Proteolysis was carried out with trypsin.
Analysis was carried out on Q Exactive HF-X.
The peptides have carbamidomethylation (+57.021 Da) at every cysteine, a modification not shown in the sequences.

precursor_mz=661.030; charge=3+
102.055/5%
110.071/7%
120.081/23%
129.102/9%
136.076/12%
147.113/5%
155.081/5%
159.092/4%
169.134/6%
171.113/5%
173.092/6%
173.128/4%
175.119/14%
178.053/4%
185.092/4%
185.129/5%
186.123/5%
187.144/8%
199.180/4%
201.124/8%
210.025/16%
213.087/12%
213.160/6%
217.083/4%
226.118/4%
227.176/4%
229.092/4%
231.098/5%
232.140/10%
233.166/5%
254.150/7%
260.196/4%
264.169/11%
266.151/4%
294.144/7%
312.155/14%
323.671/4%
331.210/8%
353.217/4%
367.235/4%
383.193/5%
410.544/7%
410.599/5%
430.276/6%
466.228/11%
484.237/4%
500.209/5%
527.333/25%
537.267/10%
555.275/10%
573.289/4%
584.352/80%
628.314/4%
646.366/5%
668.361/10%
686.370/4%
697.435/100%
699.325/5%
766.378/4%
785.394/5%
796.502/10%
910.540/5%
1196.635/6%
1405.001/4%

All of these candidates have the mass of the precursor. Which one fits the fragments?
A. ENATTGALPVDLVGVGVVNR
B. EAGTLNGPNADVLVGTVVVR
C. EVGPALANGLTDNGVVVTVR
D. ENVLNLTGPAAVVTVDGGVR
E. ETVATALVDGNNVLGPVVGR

E, sequence ETVATALVDGNNVLGPVVGR. The b and y ions that match come to 1 for A, 1 for B, 2 for C, 2 for D and 14 for E.

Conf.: 0.99
Interpreted peaks: [(102.055, "a1"), (155.081, "int GP"), (171.113, "int VA"), (173.092, "int AT"), (173.128, "int TV-CO"), (175.119, "y1"), (185.129, "int AL"), (201.124, "int TV"), (213.087, "b2-H2O"), (213.160, "int LV"), (229.092, "int NN"), (231.098, "b2"), (232.140, "y2"), (254.150, "int GPV"), (264.169, "y5^2"), (312.155, "b3-H2O"), (331.210, "y3"), (353.217, "int GPVV"), (367.235, "int VLGP"), (383.193, "b4-H2O"), (430.276, "y4"), (484.237, "b5-H2O"), (527.333, "y5"), (555.275, "b6-H2O"), (573.289, "b6"), (584.352, "y6"), (668.361, "b7-H2O"), (686.370, "b7"), (697.435, "y7"), (796.502, "y8"), (910.540, "y9"), (1196.635, "y12")]